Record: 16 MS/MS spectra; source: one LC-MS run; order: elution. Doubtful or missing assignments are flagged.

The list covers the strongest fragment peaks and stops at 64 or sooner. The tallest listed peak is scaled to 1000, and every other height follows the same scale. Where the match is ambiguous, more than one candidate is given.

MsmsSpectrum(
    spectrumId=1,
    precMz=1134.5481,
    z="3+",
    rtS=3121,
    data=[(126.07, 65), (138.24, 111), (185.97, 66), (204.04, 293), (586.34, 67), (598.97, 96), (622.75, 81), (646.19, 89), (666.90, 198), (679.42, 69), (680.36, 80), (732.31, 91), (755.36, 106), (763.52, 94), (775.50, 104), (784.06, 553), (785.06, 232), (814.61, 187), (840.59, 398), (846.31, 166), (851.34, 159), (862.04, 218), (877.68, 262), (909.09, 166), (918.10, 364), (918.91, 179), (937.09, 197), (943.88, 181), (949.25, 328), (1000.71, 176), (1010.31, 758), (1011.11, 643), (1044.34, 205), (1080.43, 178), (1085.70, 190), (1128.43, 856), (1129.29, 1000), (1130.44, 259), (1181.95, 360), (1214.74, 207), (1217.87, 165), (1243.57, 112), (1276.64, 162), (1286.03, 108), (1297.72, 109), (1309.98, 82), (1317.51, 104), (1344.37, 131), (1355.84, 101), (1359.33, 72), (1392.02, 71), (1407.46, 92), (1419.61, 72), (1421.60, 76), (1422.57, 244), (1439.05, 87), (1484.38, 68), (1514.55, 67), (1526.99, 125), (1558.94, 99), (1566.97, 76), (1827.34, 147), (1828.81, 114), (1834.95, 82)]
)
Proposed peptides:
* GSLDWPEEERGSGLAHLPSSNHETPEATLAGR with an M+1 precursor [0.90]
Peaks accounted for: 814.61 y8; 1181.95 y11 +HET; 1566.97 y15; 784.06 y15^2; 840.59 y16^2 +L; 1421.60 y27^2; 1514.55 y28^2 +W; 1834.95 b17; 918.10 b17^2; 1243.57 b23^2; 1407.46 b26^2 +TPE; 1484.38 b28-H2O^2; 909.09 y17^2 or b17-H2O^2; 1010.31 b19^2 or y28^3; 1044.34 y10 or b20-H2O^2; 1128.43 prec-H2O^3

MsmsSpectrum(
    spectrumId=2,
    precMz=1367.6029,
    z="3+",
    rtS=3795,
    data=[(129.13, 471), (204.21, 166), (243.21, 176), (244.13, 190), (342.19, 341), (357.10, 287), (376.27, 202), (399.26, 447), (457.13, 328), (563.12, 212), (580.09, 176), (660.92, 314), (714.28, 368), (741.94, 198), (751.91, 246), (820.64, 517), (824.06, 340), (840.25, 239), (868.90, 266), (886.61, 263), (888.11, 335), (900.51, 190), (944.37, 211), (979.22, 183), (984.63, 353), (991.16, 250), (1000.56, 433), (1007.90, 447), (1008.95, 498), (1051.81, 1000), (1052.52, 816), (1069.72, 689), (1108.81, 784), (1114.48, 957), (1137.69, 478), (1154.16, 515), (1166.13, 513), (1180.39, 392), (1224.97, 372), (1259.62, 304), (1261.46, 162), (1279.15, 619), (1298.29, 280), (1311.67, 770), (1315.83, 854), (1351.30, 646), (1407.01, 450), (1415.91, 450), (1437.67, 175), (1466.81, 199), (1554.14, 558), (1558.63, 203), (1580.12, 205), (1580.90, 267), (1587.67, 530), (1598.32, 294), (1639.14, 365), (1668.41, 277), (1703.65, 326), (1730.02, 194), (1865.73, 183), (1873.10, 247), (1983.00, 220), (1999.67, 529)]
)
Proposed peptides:
* VGAKGPQQDSDSDDGEALGGN[Deamidated]PMVAGFQDDVDIEDQTHGK [0.70]
Peaks accounted for: 204.21 y2 +GK; 824.06 y14^2; 1703.65 y15 +G; 888.11 y16^2 +A; 1051.81 y19^2 +PMV; 1108.81 y20^2 +N[Deamidated]; 1137.69 y21^2 +G; 1166.13 y22^2 +G; 1351.30 y26^2; 1668.41 y32^2; 1873.10 y36^2; 1315.83 y38^3 +AK; 1999.67 b21; 1000.56 b21^2; 1114.48 b23^2 +PM; 1587.67 b32^2; 129.13 a2 or y1-H2O

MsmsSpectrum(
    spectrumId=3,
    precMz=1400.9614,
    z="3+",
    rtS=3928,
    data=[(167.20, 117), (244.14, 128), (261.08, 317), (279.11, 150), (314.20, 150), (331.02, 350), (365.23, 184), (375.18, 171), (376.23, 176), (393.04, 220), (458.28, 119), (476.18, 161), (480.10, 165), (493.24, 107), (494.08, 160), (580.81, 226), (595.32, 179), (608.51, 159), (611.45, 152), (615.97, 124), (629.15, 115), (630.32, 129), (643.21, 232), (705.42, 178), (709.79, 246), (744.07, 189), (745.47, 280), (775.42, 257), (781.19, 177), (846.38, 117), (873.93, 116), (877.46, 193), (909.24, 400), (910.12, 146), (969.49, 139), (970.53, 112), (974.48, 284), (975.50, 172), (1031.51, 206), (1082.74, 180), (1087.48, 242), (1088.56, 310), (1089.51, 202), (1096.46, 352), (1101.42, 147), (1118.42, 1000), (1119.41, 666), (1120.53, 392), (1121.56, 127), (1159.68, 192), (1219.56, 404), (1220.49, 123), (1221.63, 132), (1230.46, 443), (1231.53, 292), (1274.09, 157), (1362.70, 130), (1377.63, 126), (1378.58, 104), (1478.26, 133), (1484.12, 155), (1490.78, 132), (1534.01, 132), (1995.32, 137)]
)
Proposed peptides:
* NPHVQQAAQNAAMGAAQGAM[Oxidation]NQPQTQYSATPNYTYSNEM with an M+1 precursor [0.40]
* NPHVQQAAQN[Deamidated]AAMGAAQGAM[Oxidation]NQPQTQYSATPNYTYSNEM [0.25]
* NPHVQQAAQ[Deamidated]NAAMGAAQGAM[Oxidation]NQPQTQYSATPNYTYSNEM [0.05]
The extra dalton could be deamidation or an isotope peak.
Peaks accounted for, taking the likeliest candidate: 279.11 y2 +EM; 393.04 y3 +N; 480.10 y4 +S; 643.21 y5 +Y; 744.07 y6 +T; 1118.42 y9 +PNY; 1219.56 y10 +T; 1377.63 y12 +SA; 1995.32 y37^2; 775.42 b7; 846.38 b8 +A; 974.48 b9 +Q; 1088.56 b10 +N; 1159.68 b11 +A; 1230.46 b12 +A; 615.97 b12^2; 709.79 b14^2 +MG; 745.47 b15^2 +A; 781.19 b16^2 +A; 909.24 b19^2 +QGA; 261.08 y2-H2O; 375.18 y3-H2O; 1101.42 y9-NH3; 331.02 b3-H2O; 975.50 b9 iso1; 1089.51 b10 iso1; 1119.41 y9 iso1; 1220.49 y10 iso1; 1231.53 b12 iso1; 1378.58 y12 iso1

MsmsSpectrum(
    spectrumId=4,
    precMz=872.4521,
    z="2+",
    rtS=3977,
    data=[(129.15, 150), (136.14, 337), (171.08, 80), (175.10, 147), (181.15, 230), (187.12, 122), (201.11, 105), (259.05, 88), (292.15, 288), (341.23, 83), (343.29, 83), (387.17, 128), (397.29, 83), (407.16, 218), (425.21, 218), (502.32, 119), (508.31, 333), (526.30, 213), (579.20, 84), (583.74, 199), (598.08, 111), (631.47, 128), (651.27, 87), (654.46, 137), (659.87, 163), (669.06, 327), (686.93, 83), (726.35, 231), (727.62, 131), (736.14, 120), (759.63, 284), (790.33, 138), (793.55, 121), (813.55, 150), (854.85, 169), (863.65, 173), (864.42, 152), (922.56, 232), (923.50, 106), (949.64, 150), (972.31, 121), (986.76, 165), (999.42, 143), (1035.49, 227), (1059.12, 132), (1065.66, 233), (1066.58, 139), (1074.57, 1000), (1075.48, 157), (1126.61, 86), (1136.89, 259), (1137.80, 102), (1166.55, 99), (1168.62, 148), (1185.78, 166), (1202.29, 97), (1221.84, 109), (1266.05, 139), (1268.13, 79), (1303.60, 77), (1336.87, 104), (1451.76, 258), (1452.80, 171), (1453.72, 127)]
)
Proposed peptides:
* YQDAETLYKEILTR with an M+1 precursor [0.99]
Peaks accounted for: 175.10 y1 +R; 502.32 y4 +ILT; 631.47 y5 +E; 759.63 y6 +K; 922.56 y7 +Y; 1035.49 y8 +L; 1336.87 y11 +AET; 669.06 y11^2; 1451.76 y12 +D; 292.15 b2 +YQ; 407.16 b3 +D; 579.20 a5; 923.50 y7 iso1; 1452.80 y12 iso1

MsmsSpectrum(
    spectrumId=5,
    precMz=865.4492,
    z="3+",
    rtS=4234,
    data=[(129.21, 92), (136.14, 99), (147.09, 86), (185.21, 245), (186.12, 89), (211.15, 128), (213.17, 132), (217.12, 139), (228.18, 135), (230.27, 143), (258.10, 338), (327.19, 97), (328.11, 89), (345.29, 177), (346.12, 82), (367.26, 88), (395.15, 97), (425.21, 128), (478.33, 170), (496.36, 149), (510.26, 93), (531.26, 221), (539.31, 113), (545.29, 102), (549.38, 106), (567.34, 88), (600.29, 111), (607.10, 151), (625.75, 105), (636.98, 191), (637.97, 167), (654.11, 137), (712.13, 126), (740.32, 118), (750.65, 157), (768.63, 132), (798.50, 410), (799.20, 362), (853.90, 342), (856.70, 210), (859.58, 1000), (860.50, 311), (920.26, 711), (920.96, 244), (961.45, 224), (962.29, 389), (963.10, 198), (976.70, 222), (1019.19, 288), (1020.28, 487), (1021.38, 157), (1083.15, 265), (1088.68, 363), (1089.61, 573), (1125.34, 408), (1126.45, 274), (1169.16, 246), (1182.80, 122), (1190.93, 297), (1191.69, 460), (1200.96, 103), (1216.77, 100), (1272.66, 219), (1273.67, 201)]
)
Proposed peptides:
* QESPLSLGADPLLPDGVQRPMASSK with an M+1 precursor [0.90]
Peaks accounted for: 147.09 y1 +K; 1272.66 y12; 636.98 y12^2; 798.50 y15^2 +PLL; 920.26 y18^2 +GAD; 976.70 y19^2 +L; 1020.28 y20^2 +S; 1125.34 y22^2 +PL; 258.10 b2 +QE; 345.29 b3 +S; 217.12 y2-NH3; 327.19 b3-H2O; 425.21 b4-NH3 or y12^3; 1273.67 y12 iso1

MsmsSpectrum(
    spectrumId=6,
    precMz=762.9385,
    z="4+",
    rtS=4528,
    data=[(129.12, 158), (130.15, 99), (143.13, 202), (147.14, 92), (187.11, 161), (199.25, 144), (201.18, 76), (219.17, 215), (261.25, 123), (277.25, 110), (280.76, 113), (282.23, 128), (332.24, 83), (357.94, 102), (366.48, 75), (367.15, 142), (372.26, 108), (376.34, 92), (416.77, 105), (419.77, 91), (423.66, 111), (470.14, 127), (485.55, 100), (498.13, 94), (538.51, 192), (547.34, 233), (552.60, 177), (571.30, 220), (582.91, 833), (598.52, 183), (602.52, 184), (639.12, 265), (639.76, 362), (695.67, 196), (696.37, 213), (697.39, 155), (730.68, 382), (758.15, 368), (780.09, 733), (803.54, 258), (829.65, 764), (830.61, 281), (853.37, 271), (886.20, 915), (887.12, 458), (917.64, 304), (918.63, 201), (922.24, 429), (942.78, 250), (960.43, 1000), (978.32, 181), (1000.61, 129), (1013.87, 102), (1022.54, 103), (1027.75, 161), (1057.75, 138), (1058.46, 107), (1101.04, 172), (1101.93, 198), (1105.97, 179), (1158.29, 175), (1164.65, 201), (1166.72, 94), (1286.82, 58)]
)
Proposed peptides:
* GITSRPEPPSAAILVVYLDRAQDLPLKK with an M+1 precursor [0.90]
Peaks accounted for: 147.14 y1 +K; 485.55 y4 +PLK; 598.52 y5 +L; 780.09 y13^2; 829.65 y14^2 +V; 886.20 y15^2 +L; 942.78 y16^2 +I; 978.32 y17^2 +A; 1013.87 y18^2 +A; 1105.97 y20^2 +PS; 419.77 b8^2; 1022.54 b10 +PS; 1164.65 b12 +AA; 582.91 b12^2; 639.76 b13^2 +I; 129.12 y1-H2O; 1166.72 y10-NH3; 143.13 a2; 696.37 b14^2 or y6-NH3; 730.68 y12^2 or b21-H2O^3; 758.15 prec-H2O^4

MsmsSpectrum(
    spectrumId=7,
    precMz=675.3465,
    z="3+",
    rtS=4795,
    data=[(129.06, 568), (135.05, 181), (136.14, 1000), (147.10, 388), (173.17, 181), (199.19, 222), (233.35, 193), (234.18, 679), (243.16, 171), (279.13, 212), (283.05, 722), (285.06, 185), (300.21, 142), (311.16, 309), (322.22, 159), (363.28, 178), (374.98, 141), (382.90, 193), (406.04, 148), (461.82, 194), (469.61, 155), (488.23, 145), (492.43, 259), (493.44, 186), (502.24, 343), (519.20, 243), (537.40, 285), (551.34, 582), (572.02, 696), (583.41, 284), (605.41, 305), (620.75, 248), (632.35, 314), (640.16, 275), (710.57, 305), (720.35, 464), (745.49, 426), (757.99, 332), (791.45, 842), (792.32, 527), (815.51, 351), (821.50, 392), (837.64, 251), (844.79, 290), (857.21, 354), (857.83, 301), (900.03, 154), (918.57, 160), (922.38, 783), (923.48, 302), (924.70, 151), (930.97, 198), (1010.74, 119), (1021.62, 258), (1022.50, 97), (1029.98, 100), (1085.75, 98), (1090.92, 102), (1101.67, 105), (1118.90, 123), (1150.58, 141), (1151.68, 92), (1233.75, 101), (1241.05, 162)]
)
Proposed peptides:
* YFAHIIKEVMADLEESK with an M+1 precursor [0.99]
Peaks accounted for: 147.10 y1 +K; 234.18 y2 +S; 363.28 y3 +E; 605.41 y5 +LE; 720.35 y6 +D; 791.45 y7 +A; 922.38 y8 +M; 461.82 y8^2; 1021.62 y9 +V; 1150.58 y10 +E; 640.16 y11^2 +K; 821.50 y14^2 +HII; 857.21 y15^2 +A; 572.02 y15^3; 311.16 b2 +YF; 519.20 b4 +AH; 632.35 b5 +I; 745.49 b6 +I; 1101.67 b9 +KEV; 551.34 b9^2; 129.06 y1-H2O; 283.05 a2; 136.14 Y immonium; 792.32 y7 iso1; 923.48 y8 iso1; 1022.50 y9 iso1; 1151.68 y10 iso1

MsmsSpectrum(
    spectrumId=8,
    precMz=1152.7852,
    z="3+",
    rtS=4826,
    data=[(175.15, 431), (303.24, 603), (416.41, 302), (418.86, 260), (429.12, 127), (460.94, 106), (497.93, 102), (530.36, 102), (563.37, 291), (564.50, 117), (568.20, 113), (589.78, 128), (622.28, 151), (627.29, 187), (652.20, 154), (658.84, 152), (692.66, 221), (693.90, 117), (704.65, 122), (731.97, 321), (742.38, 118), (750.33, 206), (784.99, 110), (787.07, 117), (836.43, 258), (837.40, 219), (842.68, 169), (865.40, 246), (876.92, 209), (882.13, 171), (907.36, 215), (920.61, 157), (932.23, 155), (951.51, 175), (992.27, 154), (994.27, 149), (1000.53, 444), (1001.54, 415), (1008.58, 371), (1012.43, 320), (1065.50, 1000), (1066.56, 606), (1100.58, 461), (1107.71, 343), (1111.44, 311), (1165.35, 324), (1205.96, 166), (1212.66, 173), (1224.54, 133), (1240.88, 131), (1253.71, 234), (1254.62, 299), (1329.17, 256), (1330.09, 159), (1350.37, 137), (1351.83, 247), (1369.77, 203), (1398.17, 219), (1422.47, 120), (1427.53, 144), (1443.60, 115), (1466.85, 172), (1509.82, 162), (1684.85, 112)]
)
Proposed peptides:
* SDDTSDEDFVEEAGEEDGGSDGM[Oxidation]GGDGSEFLQR with an M+1 precursor [0.90]
Peaks accounted for: 175.15 y1 +R; 303.24 y2 +Q; 416.41 y3 +L; 563.37 y4 +F; 836.43 y7 +GSE; 418.86 y7^2; 951.51 y8 +D; 1065.50 y10 +GG; 1212.66 y11 +M[Oxidation]; 1684.85 y32^2; 750.33 b7; 865.40 b8 +D; 1012.43 b9 +F; 1111.44 b10 +V; 1224.54 b24^2; 1466.85 y28-H2O^2; 1422.47 b13-H2O; 1008.58 y9 or y20^2; 564.50 y4 iso1; 1066.56 y10 iso1

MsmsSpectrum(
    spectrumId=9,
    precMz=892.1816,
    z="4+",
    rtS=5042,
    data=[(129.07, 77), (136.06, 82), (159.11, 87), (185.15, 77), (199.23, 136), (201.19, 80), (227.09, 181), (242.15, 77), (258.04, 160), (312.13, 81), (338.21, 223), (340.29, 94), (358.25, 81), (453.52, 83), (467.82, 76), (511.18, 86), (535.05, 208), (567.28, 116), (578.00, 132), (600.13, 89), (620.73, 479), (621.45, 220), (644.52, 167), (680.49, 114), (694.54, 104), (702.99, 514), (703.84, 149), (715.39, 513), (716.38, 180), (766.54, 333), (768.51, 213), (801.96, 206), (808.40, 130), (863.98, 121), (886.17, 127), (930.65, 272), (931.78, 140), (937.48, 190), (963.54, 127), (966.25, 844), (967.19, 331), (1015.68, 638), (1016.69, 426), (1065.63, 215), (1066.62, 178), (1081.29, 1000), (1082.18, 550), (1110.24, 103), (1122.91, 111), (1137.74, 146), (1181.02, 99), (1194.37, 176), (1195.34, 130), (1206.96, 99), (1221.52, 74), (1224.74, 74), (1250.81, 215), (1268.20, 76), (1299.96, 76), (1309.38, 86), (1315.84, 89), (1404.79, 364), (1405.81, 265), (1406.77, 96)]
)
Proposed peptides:
* LRNSEDPRSALYEAQEAVMPEIQEQINDYR with an M+1 precursor [0.99]
Peaks accounted for: 338.21 y2 +YR; 567.28 y4 +ND; 680.49 y5 +I; 808.40 y6 +Q; 937.48 y7 +E; 1065.63 y8 +Q; 1404.79 y11 +PEI; 702.99 y11^2; 768.51 y12^2 +M; 715.39 b6; 358.25 b6^2; 766.54 b13^2; 801.96 b14^2 +A; 578.00 b15^3 +Q; 930.65 b16^2 +E; 966.25 b17^2 +A; 644.52 b17^3; 1015.68 b18^2 +V; 1081.29 b19^2 +M; 1194.37 b21^2 +PE; 1250.81 b22^2 +I; 242.15 a2; 620.73 b16^3 or b11^2; 136.06 Y immonium; 716.38 b6 iso1; 1066.62 y8 iso1; 1405.81 y11 iso1

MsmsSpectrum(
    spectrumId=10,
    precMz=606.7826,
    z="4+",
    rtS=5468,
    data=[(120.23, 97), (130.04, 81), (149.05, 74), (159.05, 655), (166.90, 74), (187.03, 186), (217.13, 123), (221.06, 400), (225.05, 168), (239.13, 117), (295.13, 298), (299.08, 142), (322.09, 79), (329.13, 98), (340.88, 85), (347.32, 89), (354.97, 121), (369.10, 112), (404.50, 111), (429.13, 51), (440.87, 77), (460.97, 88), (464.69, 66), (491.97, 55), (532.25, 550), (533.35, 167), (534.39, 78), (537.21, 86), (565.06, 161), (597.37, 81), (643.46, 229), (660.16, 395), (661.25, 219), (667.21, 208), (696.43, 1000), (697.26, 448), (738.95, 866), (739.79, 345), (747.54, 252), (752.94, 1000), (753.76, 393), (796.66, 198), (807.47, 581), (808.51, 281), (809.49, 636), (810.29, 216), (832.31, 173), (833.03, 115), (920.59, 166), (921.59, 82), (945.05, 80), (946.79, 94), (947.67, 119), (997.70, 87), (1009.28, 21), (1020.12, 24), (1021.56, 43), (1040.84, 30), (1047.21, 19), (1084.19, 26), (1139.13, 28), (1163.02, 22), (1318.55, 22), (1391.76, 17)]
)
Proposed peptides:
* SVDETTQAMAFDGIIFQGQSLK and a calcium ion in place of two protons (+37.947 Da), position not fixed by the fragments [0.40]
Peaks accounted for: 347.32 y3 +SLK; 660.16 y6 +QGQ; 807.47 y7 +F; 404.50 y7^2; 920.59 y8 +I; 460.97 y8^2; 796.66 y14^2; 997.70 y18^2; 187.03 b2 +SV; 752.94 b14^2; 809.49 b15^2 +I; 130.04 y1-NH3; 329.13 y3-H2O; 159.05 a2; 532.25 y5 or b5; 832.31 b8 or y15^2; 946.79 b17^2 or y17^2; 120.23 F immonium; 661.25 y6 iso1; 808.51 y7 iso1; 921.59 y8 iso1

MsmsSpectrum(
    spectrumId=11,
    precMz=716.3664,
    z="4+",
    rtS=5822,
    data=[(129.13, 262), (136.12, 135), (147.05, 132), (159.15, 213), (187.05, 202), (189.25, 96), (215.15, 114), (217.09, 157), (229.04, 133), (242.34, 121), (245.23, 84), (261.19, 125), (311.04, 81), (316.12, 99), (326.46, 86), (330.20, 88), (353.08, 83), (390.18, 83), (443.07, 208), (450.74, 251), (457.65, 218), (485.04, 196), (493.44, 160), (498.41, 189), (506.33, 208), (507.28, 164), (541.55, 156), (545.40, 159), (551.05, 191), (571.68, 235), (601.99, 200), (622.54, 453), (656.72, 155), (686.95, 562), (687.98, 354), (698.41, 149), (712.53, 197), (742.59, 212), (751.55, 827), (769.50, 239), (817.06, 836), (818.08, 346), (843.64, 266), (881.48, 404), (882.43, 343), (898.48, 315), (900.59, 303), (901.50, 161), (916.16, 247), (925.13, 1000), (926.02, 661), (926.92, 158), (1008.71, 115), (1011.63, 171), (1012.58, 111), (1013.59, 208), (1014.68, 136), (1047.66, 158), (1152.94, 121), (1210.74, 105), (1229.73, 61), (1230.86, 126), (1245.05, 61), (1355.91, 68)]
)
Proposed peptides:
* ADEQLKQSLSEMEETMLSVLRPAQK with an M+1 precursor [0.99]
Peaks accounted for: 147.05 y1 +K; 443.07 y4 +PAQ; 712.53 y6 +LR; 898.48 y8 +SV; 1011.63 y9 +L; 506.33 y9^2; 622.54 y11^2 +TM; 686.95 y12^2 +E; 751.55 y13^2 +E; 817.06 y14^2 +M; 881.48 y15^2 +E; 925.13 y16^2 +S; 1152.94 y20^2; 187.05 b2 +AD; 316.12 b3 +E; 900.59 b8; 450.74 b8^2; 1013.59 b9 +L; 551.05 b10^2 +S; 1229.73 b11 +E; 129.13 y1-H2O; 1355.91 y12-NH3; 742.59 y13-H2O^2; 159.15 a2; 901.50 b8 iso1; 1012.58 y9 iso1; 1014.68 b9 iso1

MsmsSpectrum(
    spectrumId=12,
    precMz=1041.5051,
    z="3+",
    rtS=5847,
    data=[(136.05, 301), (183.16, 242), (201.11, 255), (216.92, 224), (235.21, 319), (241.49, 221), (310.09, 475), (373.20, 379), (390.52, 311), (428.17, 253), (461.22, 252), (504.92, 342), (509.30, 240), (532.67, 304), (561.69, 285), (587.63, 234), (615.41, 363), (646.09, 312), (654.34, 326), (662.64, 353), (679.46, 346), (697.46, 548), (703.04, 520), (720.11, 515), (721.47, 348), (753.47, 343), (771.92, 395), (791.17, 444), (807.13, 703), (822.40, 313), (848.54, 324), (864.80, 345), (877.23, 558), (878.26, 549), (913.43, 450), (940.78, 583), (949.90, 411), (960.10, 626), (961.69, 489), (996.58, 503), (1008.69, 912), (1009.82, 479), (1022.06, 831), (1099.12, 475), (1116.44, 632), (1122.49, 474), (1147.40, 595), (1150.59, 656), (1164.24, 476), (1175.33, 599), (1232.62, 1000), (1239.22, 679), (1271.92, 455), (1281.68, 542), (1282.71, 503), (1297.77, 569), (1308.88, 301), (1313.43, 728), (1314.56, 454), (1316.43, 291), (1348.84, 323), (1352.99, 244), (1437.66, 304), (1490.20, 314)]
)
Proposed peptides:
* KSKDVVDYSEENFAIVFAAMGVNMETAR with an M+1 precursor [0.80]
Peaks accounted for: 721.47 y6; 877.23 y8 +GV; 1008.69 y9 +M; 1150.59 y11 +AA; 1297.77 y12 +F; 791.17 y15^2 +AIV; 864.80 y16^2 +F; 807.13 b14^2; 913.43 b16^2 +IV; 1022.06 b18^2 +FA; 136.05 Y immonium; 1009.82 y9 iso1

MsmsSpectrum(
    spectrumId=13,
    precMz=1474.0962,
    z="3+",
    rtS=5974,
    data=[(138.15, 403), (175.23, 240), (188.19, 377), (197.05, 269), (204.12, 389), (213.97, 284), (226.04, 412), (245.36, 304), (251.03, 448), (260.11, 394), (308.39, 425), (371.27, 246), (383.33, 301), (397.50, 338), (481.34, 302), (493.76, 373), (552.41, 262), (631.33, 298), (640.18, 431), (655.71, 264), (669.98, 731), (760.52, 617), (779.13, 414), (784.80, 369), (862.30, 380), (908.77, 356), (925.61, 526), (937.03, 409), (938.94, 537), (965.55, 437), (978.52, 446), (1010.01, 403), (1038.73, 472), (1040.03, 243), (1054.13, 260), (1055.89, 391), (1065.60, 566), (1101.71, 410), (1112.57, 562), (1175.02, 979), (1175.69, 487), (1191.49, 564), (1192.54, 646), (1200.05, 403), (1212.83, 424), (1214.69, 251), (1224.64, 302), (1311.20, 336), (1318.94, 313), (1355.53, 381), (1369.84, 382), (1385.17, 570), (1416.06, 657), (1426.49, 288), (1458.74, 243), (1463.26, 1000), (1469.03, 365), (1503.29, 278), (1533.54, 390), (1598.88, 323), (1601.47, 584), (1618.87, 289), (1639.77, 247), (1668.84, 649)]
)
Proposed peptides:
* ELQLANSHFIEEQQAQQQLIVEQQDEQLELVSGSIGVLK with an M+1 precursor [0.70]
Peaks accounted for: 260.11 y2 +LK; 760.52 y8; 1101.71 y11 +ELV; 1214.69 y12 +L; 371.27 b3 +ELQ; 1175.02 b20^2; 1224.64 b21^2 +V; 1639.77 a14

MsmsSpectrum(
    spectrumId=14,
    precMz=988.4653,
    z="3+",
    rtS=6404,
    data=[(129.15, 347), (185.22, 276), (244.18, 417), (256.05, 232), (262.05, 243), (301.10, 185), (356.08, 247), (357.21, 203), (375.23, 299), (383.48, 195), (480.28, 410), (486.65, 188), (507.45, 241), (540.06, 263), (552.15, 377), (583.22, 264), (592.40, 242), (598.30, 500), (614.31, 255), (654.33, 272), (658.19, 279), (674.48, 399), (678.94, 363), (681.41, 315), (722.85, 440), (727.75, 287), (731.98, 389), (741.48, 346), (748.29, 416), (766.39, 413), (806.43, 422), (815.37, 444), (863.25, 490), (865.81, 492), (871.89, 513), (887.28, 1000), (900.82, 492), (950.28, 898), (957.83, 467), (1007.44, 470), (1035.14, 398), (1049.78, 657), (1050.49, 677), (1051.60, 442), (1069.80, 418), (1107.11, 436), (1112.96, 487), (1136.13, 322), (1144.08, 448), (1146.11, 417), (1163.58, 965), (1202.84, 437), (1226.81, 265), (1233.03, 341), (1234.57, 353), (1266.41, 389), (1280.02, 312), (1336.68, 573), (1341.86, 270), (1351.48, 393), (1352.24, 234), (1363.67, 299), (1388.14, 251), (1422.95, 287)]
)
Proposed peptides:
* SSSISSIDKDS[Phospho]KEAITALYFMESFAR [0.40]
* SSSISS[Phospho]IDKDSKEAITALYFMESFAR [0.30]
* SSSIS[Phospho]SIDKDSKEAITALYFMESFAR [0.10]
These differ only in where the modification sits.
Peaks accounted for, taking the likeliest candidate: 480.28 y4; 887.28 y7 +FME; 1050.49 y8 +Y; 1163.58 y9 +L; 1234.57 y10 +A; 1351.48 y23^2; 262.05 b3 +SSS; 375.23 b4 +I; 658.19 b12^2; 722.85 b13^2 +E; 815.37 b15^2 +AI; 865.81 b16^2 +T; 900.82 b17^2 +A; 957.83 b18^2 +L; 1112.96 b20^2 +YF; 592.40 y5-NH3; 1202.84 y21-H3PO4^2; 1051.60 y8 iso1

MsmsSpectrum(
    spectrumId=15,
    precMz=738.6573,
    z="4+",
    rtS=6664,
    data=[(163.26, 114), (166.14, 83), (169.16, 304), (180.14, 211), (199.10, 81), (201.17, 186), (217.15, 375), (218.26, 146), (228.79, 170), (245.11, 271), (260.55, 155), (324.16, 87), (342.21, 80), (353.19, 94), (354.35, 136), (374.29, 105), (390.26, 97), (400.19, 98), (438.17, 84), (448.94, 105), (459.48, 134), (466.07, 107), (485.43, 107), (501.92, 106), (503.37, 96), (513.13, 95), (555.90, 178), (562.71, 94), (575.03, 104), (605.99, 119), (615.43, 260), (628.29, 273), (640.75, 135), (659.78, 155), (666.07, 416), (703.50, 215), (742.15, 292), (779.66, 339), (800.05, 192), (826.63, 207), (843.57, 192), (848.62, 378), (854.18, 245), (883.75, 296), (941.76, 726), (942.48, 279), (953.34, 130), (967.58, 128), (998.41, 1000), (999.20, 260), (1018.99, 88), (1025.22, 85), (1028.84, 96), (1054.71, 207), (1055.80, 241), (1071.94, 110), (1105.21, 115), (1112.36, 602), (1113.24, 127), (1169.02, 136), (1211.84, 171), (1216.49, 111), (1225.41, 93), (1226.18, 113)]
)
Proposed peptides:
* LMEQLLDILDAQLQALRPIERESAGK with an M+1 precursor [0.98]
Peaks accounted for: 941.76 y17^2; 998.41 y18^2 +L; 666.07 y18^3; 1054.71 y19^2 +I; 1112.36 y20^2 +D; 742.15 y20^3; 1169.02 y21^2 +L; 779.66 y21^3; 1225.41 y22^2 +L; 245.11 b2 +LM; 374.29 b3 +E; 615.43 b5 +QL; 843.57 b7 +LD; 217.15 a2; 848.62 y15^2 or b15^2

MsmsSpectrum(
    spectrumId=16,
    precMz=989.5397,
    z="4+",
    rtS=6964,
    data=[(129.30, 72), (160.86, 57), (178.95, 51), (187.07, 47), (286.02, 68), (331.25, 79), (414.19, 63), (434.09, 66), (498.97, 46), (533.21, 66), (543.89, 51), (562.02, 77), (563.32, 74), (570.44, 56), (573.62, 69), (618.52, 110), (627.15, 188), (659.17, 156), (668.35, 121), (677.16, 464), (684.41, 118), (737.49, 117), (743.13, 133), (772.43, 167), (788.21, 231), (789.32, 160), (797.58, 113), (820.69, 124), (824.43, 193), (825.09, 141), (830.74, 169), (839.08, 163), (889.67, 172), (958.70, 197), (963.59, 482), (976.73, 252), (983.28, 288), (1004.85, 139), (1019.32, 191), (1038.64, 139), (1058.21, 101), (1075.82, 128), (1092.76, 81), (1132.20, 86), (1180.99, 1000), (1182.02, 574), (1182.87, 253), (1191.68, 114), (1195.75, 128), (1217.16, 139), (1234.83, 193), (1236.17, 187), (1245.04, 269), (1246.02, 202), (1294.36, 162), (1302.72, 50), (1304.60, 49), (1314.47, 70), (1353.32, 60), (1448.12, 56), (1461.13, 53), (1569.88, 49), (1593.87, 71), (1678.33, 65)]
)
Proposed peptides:
* NGNQLRSPQEEVLQPLINLYGLLHGLQAVVVQQER with an M+2 precursor [0.55]
* N[Deamidated]GNQLRSPQEEVLQPLINLYGLLHGLQAVVVQQER with an M+1 precursor [0.20]
* NGNQLRSPQEEVLQPLIN[Deamidated]LYGLLHGLQAVVVQQER with an M+1 precursor [0.05]
The extra dalton could be deamidation or an isotope peak.
Peaks accounted for, taking the likeliest candidate: 659.17 y5; 1019.32 y18^2; 1075.82 y19^2 +I; 1245.04 y22^2 +QPL; 286.02 b3 +NGN; 434.09 b8^2; 677.16 b12^2; 1593.87 b14 +LQ; 797.58 b14^2; 1038.64 y9-H2O; 1132.20 y20^2 or b31^3; 1180.99 y21^2 or y31^3

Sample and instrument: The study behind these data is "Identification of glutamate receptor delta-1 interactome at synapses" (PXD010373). The sample was sourced from Mus musculus. Conditions of this sample: strain: Swiss; material: brain synaptic membrane fraction; time: postnatal day 15; extract: immunoprecipitation, on-bead tryptic digest. The digestion used trypsin. Fragmentation: HCD; instrument: Orbitrap Fusion Lumos. The fragment scans are low resolution (about ±0.5 m/z).